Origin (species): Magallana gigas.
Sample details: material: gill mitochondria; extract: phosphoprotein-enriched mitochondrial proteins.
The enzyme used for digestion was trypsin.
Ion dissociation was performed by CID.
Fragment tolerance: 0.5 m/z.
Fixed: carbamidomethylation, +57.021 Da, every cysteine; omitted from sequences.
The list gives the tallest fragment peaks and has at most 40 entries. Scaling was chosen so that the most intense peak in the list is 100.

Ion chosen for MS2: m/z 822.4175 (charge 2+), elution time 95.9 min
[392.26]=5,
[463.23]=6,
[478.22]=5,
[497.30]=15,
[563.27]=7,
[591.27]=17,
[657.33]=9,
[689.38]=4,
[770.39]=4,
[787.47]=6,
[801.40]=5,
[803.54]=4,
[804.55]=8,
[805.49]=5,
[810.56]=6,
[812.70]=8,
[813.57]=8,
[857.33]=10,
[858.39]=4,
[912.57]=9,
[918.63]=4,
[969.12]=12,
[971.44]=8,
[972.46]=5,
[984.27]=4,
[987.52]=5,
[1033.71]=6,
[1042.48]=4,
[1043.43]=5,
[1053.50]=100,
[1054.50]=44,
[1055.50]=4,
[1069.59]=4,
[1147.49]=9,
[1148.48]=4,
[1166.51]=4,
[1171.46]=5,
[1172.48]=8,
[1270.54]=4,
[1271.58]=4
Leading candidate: AQDYIPVSLCPPGAR (prob. 0.90)
Elemental formula: C72H114N20O22S; Matched intensity: 64%; Bonds covered: 5 of 14; Protein: DZIP3-like HEPN domain-containing protein (A0A8W8JWX9); Protein's organism: Magallana gigas; Cleavage: one end was not made by the enzyme; Stretches of unproven order: A1-Y4, P6-V7, S8-L9, P11-R15
Fragment matches:
mz,ion
1053.50,y10
1054.50,y10 isotope
591.27,b5
497.30,y5
857.33,y8
1147.49,b10
657.33,y6
813.57,p-H2O++
563.27,a5
787.47,b7
987.52,b9
478.22,b4
1148.48,b10 isotope
858.39,y8 isotope
1166.51,y11